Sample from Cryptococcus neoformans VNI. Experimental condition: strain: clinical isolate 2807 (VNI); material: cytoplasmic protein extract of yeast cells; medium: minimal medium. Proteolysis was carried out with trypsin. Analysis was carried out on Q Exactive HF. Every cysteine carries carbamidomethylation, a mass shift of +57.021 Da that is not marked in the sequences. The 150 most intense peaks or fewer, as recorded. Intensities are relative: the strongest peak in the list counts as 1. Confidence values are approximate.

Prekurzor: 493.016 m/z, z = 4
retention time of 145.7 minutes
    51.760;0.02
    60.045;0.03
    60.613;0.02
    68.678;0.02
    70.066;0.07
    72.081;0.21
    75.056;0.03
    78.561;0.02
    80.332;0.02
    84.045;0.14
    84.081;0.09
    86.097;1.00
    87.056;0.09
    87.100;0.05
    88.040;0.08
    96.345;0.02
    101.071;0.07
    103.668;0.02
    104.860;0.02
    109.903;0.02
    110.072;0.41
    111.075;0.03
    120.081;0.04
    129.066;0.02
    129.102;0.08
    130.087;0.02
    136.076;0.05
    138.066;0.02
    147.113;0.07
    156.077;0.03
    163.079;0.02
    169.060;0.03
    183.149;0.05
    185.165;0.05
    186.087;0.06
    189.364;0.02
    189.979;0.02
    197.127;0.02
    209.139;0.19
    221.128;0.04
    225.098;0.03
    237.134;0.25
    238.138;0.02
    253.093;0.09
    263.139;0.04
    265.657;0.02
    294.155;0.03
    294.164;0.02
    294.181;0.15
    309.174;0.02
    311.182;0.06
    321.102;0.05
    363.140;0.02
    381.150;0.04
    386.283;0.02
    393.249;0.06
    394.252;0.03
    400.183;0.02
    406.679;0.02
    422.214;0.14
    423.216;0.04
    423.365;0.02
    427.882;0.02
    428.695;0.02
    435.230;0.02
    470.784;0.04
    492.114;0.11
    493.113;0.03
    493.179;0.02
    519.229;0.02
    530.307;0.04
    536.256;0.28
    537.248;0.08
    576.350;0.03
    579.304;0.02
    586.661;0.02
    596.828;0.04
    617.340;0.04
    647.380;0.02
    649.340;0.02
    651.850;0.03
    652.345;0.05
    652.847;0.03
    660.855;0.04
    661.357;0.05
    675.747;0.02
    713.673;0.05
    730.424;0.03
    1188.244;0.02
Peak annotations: 86.097 (L/I immonium) | 110.072 (H immonium) | 536.256 (b5) | 237.134 (b2) | 72.081 (V immonium) | 209.139 (a2) | 294.181 (y2) | 422.214 (b4) | 84.045 (Q-NH3 immonium) | 84.081 (K-NH3 immonium) | 87.056 (N immonium) | 253.093 (internal DH) | 88.040 (D immonium) | 129.102 (y1-H2O) | 101.071 (Q immonium) | 70.066 (P immonium) | 147.113 (y1) | 393.249 (y3) | 186.087 (internal GQ) | 652.345 (y11-NH3^2+) | 661.357 (y11^2+ 13C) | 87.100 (L/I immonium 13C) | 530.307 (y4) | 617.340 (y5) | 120.081 (F immonium) | 660.855 (y11^2+) | 596.828 (y10^2+) | 423.216 (b4 13C) | 381.150 (internal QDH) | 470.784 (y8^2+) | 111.075 (H immonium 13C) | 60.045 (S immonium) | 651.850 (y11-H2O^2+) | 225.098 (internal SH) | 652.847 (y11-NH3^2+ 13C) | 394.252 (y3 13C) | 294.155 (b3) | 730.424 (y6) | 309.174 (y5^2+) | 130.087 (y1-NH3) | 649.340 (b6) | 238.138 (b2 13C) | 197.127 (y3^2+) | 519.229 (b5-NH3) | 265.657 (y4^2+)
Ranked matches:
* HVGQNLQDHPILSHVFK, probability 99%
PTMs: none
Theoretical neutral mass: 1968.0330 Da
Matched intensity: 78%
Cleavages seen: 13 of 16
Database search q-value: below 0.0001
Protein match: Glucose-methanol-choline oxidoreductase (CNAG_05258, J9VS38)
Observed mass: 1968.035 Da